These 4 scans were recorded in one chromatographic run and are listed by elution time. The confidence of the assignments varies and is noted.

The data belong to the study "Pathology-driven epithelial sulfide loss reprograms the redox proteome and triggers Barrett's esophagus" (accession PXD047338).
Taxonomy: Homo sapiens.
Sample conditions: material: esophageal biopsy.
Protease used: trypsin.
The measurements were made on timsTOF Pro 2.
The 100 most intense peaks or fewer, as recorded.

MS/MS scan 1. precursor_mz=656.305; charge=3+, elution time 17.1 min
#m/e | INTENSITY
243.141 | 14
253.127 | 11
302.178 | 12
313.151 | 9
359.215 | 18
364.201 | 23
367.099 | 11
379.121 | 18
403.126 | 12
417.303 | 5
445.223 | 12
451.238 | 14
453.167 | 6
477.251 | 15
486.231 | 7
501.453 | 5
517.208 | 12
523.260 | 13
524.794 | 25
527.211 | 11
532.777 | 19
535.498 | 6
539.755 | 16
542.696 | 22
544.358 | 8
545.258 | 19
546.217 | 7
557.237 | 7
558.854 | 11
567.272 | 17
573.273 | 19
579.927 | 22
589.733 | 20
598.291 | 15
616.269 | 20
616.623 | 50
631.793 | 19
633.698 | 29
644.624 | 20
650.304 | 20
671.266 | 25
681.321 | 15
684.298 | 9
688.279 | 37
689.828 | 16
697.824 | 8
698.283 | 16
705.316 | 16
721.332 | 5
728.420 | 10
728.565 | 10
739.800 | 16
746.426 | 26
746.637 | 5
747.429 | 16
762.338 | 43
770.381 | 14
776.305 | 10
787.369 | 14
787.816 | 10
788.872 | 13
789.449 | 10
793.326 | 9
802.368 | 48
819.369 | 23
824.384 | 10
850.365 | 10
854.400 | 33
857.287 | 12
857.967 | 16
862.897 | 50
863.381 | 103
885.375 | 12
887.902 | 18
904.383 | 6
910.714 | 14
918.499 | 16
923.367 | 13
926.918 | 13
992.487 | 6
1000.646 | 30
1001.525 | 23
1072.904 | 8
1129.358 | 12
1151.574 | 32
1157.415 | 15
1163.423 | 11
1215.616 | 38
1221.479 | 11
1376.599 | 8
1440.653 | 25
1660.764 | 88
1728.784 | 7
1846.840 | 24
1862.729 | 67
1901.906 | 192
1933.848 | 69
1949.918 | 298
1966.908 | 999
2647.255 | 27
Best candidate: NKSNEDQSM[Oxidation]GNW[Oxidation]QIKR
Estimated probability: 0.35
Other possibilities: other (0.65)
What each peak is: 243.141 b2; 302.178 a3; 313.151 b3-NH3; 517.208 b9-NH3++; 532.777 y8++; 544.358 y4; 567.272 y9-H2O++; 573.273 b5; 631.793 y10-NH3++; 650.304 parent-H2O+++; 671.266 b6-NH3; 688.279 b6; 697.824 y11++; 746.426 y5; 747.429 y5 iso1; 762.338 y12++; 776.305 b13++; 787.369 y13-CH4SO++; 819.369 y13++; 862.897 y14++; 885.375 b8-H2O; 887.902 b15-H2O++; 926.918 y15++; 1151.574 y9; 1215.616 y10-CH4SO; 1221.479 b11; 1660.764 y14-CH4SO; 1728.784 b15-CH4SO; 1966.908 parent

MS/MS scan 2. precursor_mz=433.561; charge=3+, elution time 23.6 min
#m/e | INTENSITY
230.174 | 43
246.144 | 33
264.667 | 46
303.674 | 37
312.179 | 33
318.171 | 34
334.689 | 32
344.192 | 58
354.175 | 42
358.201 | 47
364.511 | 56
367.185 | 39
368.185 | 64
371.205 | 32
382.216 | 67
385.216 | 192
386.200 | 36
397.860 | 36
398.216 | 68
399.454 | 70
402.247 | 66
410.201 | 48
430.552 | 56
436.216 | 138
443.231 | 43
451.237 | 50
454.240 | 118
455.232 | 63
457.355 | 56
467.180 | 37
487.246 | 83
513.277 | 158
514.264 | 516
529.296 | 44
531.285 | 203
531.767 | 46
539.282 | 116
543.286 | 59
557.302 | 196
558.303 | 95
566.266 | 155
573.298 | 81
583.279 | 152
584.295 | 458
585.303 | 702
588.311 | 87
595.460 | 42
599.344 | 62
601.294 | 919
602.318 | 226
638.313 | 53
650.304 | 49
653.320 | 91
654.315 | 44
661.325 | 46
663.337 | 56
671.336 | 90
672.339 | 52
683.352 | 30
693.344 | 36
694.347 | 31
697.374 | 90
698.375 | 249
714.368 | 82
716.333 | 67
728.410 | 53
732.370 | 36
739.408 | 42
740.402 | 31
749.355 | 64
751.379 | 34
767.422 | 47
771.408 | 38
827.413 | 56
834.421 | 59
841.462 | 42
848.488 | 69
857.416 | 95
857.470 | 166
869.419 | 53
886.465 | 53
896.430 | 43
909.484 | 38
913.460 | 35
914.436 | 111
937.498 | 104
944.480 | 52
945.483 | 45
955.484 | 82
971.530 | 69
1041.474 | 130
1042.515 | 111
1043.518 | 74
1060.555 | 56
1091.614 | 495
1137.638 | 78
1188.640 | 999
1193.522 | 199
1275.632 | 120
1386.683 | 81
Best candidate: no reliable match

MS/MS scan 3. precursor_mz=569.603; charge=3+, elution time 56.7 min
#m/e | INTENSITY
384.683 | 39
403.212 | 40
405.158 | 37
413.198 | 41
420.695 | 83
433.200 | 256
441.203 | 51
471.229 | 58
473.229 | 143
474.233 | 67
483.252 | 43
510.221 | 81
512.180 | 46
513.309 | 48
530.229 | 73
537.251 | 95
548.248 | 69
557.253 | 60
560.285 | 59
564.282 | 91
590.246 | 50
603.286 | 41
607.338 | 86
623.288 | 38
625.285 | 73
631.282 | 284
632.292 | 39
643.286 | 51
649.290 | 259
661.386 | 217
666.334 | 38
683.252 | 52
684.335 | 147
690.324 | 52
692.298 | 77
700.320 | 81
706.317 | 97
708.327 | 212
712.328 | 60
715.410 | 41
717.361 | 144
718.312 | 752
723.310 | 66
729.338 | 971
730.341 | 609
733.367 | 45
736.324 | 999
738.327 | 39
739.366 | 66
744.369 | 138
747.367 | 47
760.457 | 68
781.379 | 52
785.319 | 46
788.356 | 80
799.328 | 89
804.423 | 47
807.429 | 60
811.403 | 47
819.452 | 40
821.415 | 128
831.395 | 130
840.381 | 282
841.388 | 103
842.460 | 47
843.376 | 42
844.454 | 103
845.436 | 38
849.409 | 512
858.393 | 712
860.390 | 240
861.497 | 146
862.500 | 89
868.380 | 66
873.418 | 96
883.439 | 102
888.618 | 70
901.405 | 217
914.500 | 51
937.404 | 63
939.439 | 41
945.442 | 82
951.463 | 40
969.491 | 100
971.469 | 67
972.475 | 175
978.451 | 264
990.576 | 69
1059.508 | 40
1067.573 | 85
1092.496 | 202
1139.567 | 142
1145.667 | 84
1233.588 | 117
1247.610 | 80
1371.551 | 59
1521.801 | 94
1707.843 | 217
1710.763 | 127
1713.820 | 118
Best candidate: ERDFTSLENT[Dehydrated]VEER
Estimated probability: 0.85
Other possibilities: other (0.15)
Bond coverage: 7 of 13 | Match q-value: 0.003
What each peak is: 420.695 y7-H2O++; 433.200 y3; 530.229 b4-H2O; 548.248 b4; 631.282 b5-H2O; 649.290 b5; 708.327 a6; 712.328 y6-NH3; 718.312 b6-H2O; 729.338 y6; 730.341 y6 iso1; 736.324 b6; 821.415 a7; 831.395 b7-H2O; 840.381 y7-H2O; 841.388 y7-H2O iso1; 849.409 b7; 858.393 y7; 971.469 y8; 978.451 b8; 1092.496 b9

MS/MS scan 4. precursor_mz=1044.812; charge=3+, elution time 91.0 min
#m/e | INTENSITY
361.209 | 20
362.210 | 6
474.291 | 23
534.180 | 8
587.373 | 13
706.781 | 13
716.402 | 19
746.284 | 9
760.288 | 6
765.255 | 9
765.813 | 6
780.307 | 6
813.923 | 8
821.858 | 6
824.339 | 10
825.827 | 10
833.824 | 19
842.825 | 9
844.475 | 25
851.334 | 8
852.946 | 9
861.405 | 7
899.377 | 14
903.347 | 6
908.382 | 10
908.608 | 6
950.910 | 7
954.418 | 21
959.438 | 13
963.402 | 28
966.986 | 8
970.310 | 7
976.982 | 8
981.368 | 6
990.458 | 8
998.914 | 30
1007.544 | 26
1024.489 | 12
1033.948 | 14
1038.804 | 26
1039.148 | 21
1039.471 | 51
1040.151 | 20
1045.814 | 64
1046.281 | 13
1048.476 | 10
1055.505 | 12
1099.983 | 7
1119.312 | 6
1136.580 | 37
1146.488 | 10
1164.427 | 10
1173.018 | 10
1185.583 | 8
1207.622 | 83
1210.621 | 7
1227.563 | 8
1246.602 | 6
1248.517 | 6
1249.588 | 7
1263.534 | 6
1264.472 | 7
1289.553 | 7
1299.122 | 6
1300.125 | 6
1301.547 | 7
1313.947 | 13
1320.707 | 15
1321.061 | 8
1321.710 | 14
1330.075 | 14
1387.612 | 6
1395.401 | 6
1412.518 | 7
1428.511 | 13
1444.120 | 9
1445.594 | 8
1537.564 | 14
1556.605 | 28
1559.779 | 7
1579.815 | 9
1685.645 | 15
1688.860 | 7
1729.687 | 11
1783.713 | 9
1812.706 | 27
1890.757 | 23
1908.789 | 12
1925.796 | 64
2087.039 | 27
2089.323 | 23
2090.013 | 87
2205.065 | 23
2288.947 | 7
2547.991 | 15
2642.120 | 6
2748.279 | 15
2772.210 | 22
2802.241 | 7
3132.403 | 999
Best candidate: EQEM[Oxidation]TEMRDVM[Dioxidation]QQQLAEYQELLDVK
Estimated probability: 0.15
Other possibilities: EQEM[Oxidation]TEM[Dioxidation]RDVMQQQLAEYQELLDVK (0.10); EQEMTEM[Dioxidation]RDVM[Oxidation]QQQLAEYQELLDVK (0.10); other (0.65)
What each peak is (first sequence): 361.209 y3; 362.210 y3 iso1; 474.291 y4; 534.180 b4; 587.373 y5; 833.824 b13-H2O++; 842.825 b13++; 844.475 y7; 852.946 y14++; 954.418 b15-H2O++; 963.402 b15++; 998.914 b16++; 1007.544 y8; 1038.804 parent-H2O+++; 1136.580 y9; 1207.622 y10; 1249.588 y20++; 1300.125 y21++; 1320.707 y11; 1321.061 b21-H2O++; 1321.710 y11 iso1; 1330.075 b21++; 1444.120 b23++; 1556.605 b12; 1559.779 y13-NH3; 1812.706 b14; 1908.789 b15-NH3; 1925.796 b15; 2288.947 b18; 2642.120 b21-NH3; 2772.210 b22; 3132.403 parent